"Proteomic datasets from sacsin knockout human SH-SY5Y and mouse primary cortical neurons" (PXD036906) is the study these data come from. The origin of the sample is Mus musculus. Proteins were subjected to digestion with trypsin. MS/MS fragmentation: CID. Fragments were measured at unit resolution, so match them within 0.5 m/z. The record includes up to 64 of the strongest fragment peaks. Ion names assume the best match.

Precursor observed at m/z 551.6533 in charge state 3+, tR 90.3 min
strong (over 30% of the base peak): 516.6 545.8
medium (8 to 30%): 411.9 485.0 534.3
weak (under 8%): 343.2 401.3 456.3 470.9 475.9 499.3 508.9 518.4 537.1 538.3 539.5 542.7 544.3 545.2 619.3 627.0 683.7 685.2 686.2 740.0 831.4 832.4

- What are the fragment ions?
  343.2 b1 | 401.3 y3 | 411.9 y6²⁺ | 456.3 b2 | 485.0 b6²⁺ | 538.3 y4 | 545.8 precursor-H2O³⁺ | 619.3 b3 | 627.0 b8²⁺ | 685.2 y5 | 686.2 y5 M+1 | 740.0 b10²⁺ | 831.4 b5 | 832.4 b5 M+1

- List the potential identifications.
  1) (+229.16)-LLYPDHFHLLR (99%)

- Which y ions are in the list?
  y3, y4, y5 and y6.

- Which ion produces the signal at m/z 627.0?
  The ion at m/z 627.0 is b8²⁺, corresponding to the first 8 residues (LLYPDHFH), charge 2+.

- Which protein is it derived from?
  Serine/threonine-protein phosphatase 5 (Ppp5c, Q60676), residues 291 to 301.

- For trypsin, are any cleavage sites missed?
  Count: 0.